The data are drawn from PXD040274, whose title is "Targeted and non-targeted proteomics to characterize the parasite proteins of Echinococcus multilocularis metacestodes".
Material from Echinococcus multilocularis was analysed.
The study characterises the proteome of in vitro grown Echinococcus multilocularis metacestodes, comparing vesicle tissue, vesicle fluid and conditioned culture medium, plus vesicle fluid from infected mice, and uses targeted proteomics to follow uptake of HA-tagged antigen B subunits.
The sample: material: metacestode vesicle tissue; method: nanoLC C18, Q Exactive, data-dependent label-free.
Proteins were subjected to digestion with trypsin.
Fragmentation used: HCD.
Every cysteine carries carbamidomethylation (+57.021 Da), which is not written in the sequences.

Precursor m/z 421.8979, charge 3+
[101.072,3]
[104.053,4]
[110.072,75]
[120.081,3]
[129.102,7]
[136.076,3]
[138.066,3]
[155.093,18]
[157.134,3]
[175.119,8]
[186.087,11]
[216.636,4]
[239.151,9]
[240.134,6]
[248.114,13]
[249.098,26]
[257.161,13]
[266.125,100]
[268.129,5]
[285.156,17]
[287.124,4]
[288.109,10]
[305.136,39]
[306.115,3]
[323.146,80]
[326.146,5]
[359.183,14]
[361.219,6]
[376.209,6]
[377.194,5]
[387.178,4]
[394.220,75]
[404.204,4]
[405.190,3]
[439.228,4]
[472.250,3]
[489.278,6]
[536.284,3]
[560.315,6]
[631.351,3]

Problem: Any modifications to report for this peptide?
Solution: No modifications to list.

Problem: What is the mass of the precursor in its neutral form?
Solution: Subtract 1.00728 from the m/z and multiply the result by 3: 1262.672 Da.

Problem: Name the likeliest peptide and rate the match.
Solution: {"TSHLPPAAQSVR": "high"}

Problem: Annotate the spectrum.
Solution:
175.119 y1+
361.219 y3+
489.278 y4+
560.315 y5+
631.351 y6+
326.146 b3+
439.228 b4+
536.284 b5+
257.161 y2-NH3+
472.250 y4-NH3+
240.134 int(PAA)
101.072 immonium Q
110.072 immonium H

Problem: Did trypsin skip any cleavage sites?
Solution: Count: 0.

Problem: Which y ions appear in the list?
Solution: y1, y3, y4, y5 and y6.

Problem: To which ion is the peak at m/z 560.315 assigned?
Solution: At m/z 560.315 the ion is y5+, which denotes the last 5 residues (AQSVR), charge 1+.

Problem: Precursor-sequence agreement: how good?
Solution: The computed m/z is 421.8983; the error is therefore -1.0 ppm.